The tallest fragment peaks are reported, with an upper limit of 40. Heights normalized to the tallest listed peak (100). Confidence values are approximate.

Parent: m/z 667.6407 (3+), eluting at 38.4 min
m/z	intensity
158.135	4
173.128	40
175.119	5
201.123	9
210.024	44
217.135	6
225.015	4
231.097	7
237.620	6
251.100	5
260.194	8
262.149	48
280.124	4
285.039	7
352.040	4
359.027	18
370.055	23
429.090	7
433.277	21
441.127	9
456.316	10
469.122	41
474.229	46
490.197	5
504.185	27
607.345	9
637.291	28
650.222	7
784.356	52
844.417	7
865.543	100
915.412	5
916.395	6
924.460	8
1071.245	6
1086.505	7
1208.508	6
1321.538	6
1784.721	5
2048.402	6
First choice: SLSTYKNEYMFYPDSR
P(correct): 99%
Modifications: none | Elemental formula: C90H129N21O29S | Precursor mass error: +0.8 ppm | Share of listed intensity explained: 37% | Cleavages seen: 8 of 15 | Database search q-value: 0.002 | Measured neutral mass: 1999.900 Da
Peak annotations: 175.119 -> y1 | 262.149 -> y2 | 474.229 -> y4 | 237.620 -> y4++ | 637.291 -> y5 | 784.356 -> y6 | 1321.538 -> y10 | 201.123 -> b2 | 1086.505 -> b9 | 173.128 -> a2

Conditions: Bottom-up proteomic characterization of crude venom from the Amazonian scorpion Tityus metuendus, part of a comparison of venoms from three Amazonian scorpion species with Tityus serrulatus as reference. This dataset holds a single run of T. metuendus venom digested with the multi-enzymatic limited digestion (MELD) protocol. Experimental condition: organism: Tityus metuendus; material: crude soluble venom; extract: multi-enzymatic limited digestion (trypsin, Glu-C, chymotrypsin); method: nanoLC-MS/MS, Q Exactive Plus, positive mode, DDA Top12. The technique used to fragment the peptides was HCD.